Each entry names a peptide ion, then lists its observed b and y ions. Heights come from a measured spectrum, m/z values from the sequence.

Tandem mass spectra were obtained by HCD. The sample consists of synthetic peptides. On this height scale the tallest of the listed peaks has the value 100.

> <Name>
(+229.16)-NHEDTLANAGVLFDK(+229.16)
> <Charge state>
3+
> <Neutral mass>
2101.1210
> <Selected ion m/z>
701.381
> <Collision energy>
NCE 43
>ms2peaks
241.140 = 12 = b_2++, 305.661 = 21 = b_3++, 344.213 = 25 = b_1, 363.174 = 100 = b_4++, 376.276 = 92 = y_1,
413.698 = 100 = b_5++, 454.276 = 3 = y_6++, 470.240 = 29 = b_6++, 481.272 = 31 = b_2, 491.303 = 43 = y_2,
505.759 = 28 = b_7++, 562.780 = 24 = b_8++, 598.299 = 15 = b_9++, 610.315 = 17 = b_3, 626.810 = 3 = b_10++,
638.371 = 65 = y_3, 725.342 = 38 = b_4, 751.455 = 40 = y_4, 826.389 = 25 = b_5, 850.524 = 6 = y_5,
907.545 = 12 = y_6, 939.473 = 12 = b_6, 978.582 = 3 = y_7, 1010.510 = 10 = b_7, 1124.553 = 4 = b_8,
1252.612 = 4 = b_10

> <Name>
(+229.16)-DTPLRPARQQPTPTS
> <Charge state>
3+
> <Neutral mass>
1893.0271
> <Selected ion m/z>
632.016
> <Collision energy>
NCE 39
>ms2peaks
207.098 = 25 = y_2, 304.150 = 100 = y_3, 345.197 = 88 = b_1, 406.745 = 75 = b_5++, 446.245 = 69 = b_2,
490.790 = 6 = b_7++, 502.251 = 6 = y_5, 568.841 = 19 = b_8++, 632.870 = 44 = b_9++, 656.382 = 25 = b_4,
676.376 = 6 = y_12++, 696.899 = 6 = b_10++, 724.902 = 12 = y_13++, 775.426 = 75 = y_14++, 1082.559 = 44 = y_10

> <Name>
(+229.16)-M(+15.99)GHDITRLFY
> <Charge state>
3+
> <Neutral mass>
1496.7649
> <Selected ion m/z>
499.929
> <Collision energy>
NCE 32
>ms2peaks
182.081 = 31 = y_1, 286.147 = 33 = b_3++, 329.150 = 11 = y_2, 343.660 = 83 = b_4++, 377.206 = 7 = b_1,
400.202 = 5 = b_5++, 434.227 = 18 = b_2, 442.234 = 2 = y_3, 450.726 = 2 = b_6++, 464.250 = 1 = y_7++,
528.777 = 17 = b_7++, 532.780 = 7 = y_8++, 561.291 = 5 = y_9++, 571.286 = 7 = b_3, 585.319 = 14 = b_8++,
598.335 = 11 = y_4, 658.853 = 13 = b_9++, 686.313 = 9 = b_4, 699.382 = 100 = y_5, 812.466 = 72 = y_6,
927.493 = 84 = y_7, 1121.574 = 1 = y_9

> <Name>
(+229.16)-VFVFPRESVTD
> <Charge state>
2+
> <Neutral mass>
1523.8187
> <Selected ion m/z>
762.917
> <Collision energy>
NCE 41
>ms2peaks
134.045 = 4 = y_1, 235.092 = 30 = y_2, 329.239 = 100 = b_1, 476.307 = 80 = b_2, 488.303 = 10 = b_6++,
552.824 = 4 = b_7++, 575.375 = 86 = b_3, 596.340 = 6 = b_8++, 645.874 = 2 = b_9++, 696.398 = 2 = b_10++,
722.444 = 66 = b_4, 803.389 = 16 = y_7, 819.497 = 2 = b_5, 950.458 = 10 = y_8, 1049.526 = 8 = y_9,
1104.640 = 1 = b_7, 1191.672 = 3 = b_8, 1196.595 = 20 = y_10

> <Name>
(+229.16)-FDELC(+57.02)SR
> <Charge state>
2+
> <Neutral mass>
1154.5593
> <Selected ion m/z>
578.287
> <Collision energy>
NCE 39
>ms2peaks
175.119 = 57 = y_1, 262.151 = 20 = y_2, 377.239 = 17 = b_1, 422.182 = 8 = y_3, 492.266 = 74 = b_2,
535.266 = 43 = y_4, 621.308 = 100 = b_3, 664.308 = 74 = y_5, 734.392 = 56 = b_4, 779.335 = 23 = y_6,
894.423 = 19 = b_5

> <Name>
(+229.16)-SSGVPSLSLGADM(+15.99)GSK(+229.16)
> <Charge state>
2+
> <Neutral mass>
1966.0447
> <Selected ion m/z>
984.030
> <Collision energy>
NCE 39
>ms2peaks
317.202 = 18 = b_1, 376.276 = 21 = y_1, 404.234 = 17 = b_2, 461.256 = 97 = b_3, 463.308 = 12 = y_2,
520.329 = 23 = y_3, 560.324 = 100 = b_4, 657.377 = 3 = b_5, 667.365 = 6 = y_4, 744.409 = 13 = b_6,
782.392 = 2 = y_5, 853.429 = 1 = y_6, 857.493 = 8 = b_7, 910.450 = 4 = y_7, 944.525 = 9 = b_8,
1023.534 = 1 = y_8, 1057.609 = 3 = b_9, 1110.566 = 1 = y_9, 1114.631 = 3 = b_10, 1185.668 = 2 = b_11,
1300.695 = 4 = b_12, 1407.735 = 2 = y_12

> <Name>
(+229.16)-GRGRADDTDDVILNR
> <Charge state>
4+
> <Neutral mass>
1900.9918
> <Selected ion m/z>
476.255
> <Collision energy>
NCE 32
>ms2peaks
175.119 = 6 = y_1, 258.169 = 4 = y_4++, 281.498 = 10 = b_6+++, 289.162 = 10 = y_2, 319.840 = 24 = b_7+++,
391.865 = 19 = b_9+++, 402.246 = 48 = y_3, 421.743 = 5 = b_6++, 430.207 = 100 = b_10+++, 463.230 = 11 = b_11+++,
479.257 = 6 = b_7++, 500.925 = 2 = b_12+++, 515.330 = 39 = y_4, 587.294 = 7 = b_9++, 614.398 = 7 = y_5,
623.799 = 1 = y_11++, 644.808 = 64 = b_10++, 694.342 = 24 = b_11++, 729.425 = 5 = y_6, 750.884 = 4 = b_12++,
945.500 = 3 = y_8, 1060.527 = 1 = y_9

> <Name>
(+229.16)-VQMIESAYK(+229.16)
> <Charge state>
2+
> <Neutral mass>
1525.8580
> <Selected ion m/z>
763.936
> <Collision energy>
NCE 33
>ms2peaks
329.239 = 100 = b_1, 376.276 = 71 = y_1, 457.297 = 93 = b_2, 539.339 = 55 = y_2, 588.338 = 79 = b_3,
610.376 = 28 = y_3, 697.408 = 65 = y_4, 701.422 = 44 = b_4, 826.451 = 56 = y_5, 830.464 = 48 = b_5,
917.496 = 28 = b_6, 939.535 = 33 = y_6, 988.534 = 21 = b_7, 1070.575 = 24 = y_7, 1151.597 = 13 = b_8,
1198.634 = 27 = y_8

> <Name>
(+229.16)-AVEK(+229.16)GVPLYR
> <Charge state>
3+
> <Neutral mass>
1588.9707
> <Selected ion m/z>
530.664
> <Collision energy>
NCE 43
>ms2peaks
175.119 = 78 = y_1, 301.207 = 37 = b_1, 338.182 = 9 = y_2, 400.276 = 22 = b_2, 443.792 = 17 = b_4++,
451.266 = 5 = y_3, 472.302 = 89 = b_5++, 521.837 = 100 = b_6++, 529.318 = 24 = b_3, 548.319 = 47 = y_4,
570.363 = 4 = b_7++, 595.858 = 6 = y_8++, 626.905 = 13 = b_8++, 645.393 = 13 = y_9++, 647.388 = 7 = y_5,
704.409 = 26 = y_6, 943.598 = 5 = b_5, 1042.666 = 4 = b_6, 1190.709 = 4 = y_8

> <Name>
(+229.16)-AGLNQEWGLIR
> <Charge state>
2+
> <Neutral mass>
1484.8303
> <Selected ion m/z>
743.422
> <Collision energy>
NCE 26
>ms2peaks
175.119 = 87 = y_1, 288.203 = 7 = y_2, 301.207 = 49 = b_1, 358.229 = 14 = b_2, 401.287 = 3 = y_3,
458.309 = 12 = y_4, 471.313 = 25 = b_3, 585.356 = 14 = b_4, 644.388 = 95 = y_5, 713.414 = 20 = b_5,
773.430 = 10 = y_6, 842.457 = 100 = b_6, 901.489 = 15 = y_7, 1015.532 = 22 = y_8, 1028.536 = 19 = b_7,
1085.558 = 28 = b_8, 1128.616 = 7 = y_9, 1185.637 = 43 = y_10, 1198.642 = 35 = b_9, 1311.726 = 37 = b_10

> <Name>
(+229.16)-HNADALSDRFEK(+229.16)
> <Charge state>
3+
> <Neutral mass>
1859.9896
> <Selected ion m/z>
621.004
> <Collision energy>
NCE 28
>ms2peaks
241.140 = 4 = b_2++, 276.658 = 4 = b_3++, 334.172 = 36 = b_4++, 367.229 = 24 = b_1, 369.690 = 16 = b_5++,
376.276 = 32 = y_1, 404.748 = 52 = y_4++, 481.272 = 12 = b_2, 505.318 = 20 = y_2, 552.309 = 8 = b_3,
597.838 = 100 = y_8++, 605.312 = 12 = b_9++, 652.387 = 28 = y_3, 655.351 = 8 = y_9++, 667.336 = 68 = b_4,
690.870 = 12 = y_10++, 738.373 = 24 = b_5, 743.368 = 8 = b_11++, 747.891 = 32 = y_11++, 808.488 = 8 = y_4,
851.457 = 16 = b_6, 1053.516 = 16 = b_8, 1194.668 = 4 = y_8, 1494.775 = 8 = y_11